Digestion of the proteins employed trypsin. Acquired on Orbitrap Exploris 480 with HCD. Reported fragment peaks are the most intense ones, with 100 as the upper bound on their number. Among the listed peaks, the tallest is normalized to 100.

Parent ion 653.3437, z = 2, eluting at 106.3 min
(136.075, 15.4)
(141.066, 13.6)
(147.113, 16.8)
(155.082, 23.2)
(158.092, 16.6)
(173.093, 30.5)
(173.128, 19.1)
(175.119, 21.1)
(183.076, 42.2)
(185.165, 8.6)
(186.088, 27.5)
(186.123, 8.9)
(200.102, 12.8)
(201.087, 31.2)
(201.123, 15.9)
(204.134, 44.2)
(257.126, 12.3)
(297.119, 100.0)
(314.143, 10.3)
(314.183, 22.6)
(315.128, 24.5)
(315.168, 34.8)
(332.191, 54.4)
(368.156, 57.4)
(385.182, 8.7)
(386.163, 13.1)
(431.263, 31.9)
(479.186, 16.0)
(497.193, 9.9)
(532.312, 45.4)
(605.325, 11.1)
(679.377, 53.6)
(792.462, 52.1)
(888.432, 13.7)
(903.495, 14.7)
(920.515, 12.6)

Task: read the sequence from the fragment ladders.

Neutral mass 1304.673 Da (precursor m/z 653.3437, 2+).

From the C-terminus, the y series, with water plus one proton (19.018) as its origin:
y1 147.113: +128.095 = K
y2 204.134: +57.021 = G
y3 332.191: +128.057 = Q
y4 431.263: +99.072 = V
y5 532.312: +101.049 = T
y6 679.377: +147.065 = F
y7 792.462: +113.085 = L/I
y8 920.515: +128.053 = Q
Whole peptide (MH+) minus the last y ion: 385.17 = unidentified residues

Start at 1.007 (a proton) and follow the b series from the N-terminus:
b2 201.087: +200.080 = a gap consistent with A + E
b3 315.128: +114.041 = N
b4 386.163: +71.035 = A

The steps fix [200.080 Da]NAQLFTVQGK, where a mass stands for residues that they leave open. L stands for leucine or isoleucine, which have the same mass.

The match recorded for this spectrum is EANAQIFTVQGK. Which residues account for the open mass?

200.080 = EA (calculated 200.080)
Total: 1304.672 Da calculated, 1304.673 Da from the precursor.

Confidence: 0.99
Explained peaks: 297.119 = b_3-18, 368.156 = b_4-18, 332.191 = y_3, 679.377 = y_6, 792.462 = y_7, 532.312 = y_5, 204.134 = y_2, 183.076 = b_2-18, 315.168 = y_3-17, 431.263 = y_4, 201.087 = b_2, 173.093 = a_2, 186.088 = internal AN, 315.128 = b_3, 314.183 = y_3-18, 173.128 = internal TV-28, 147.113 = y_1, 158.092 = internal AN-28, 201.123 = internal TV, 903.495 = y_8-17, 386.163 = b_4, 200.102 = internal AQ, 920.515 = y_8, 257.126 = internal ANA, 314.143 = internal NAQ, 497.193 = b_5-17, 186.123 = y_2-18, 385.182 = internal ANAQ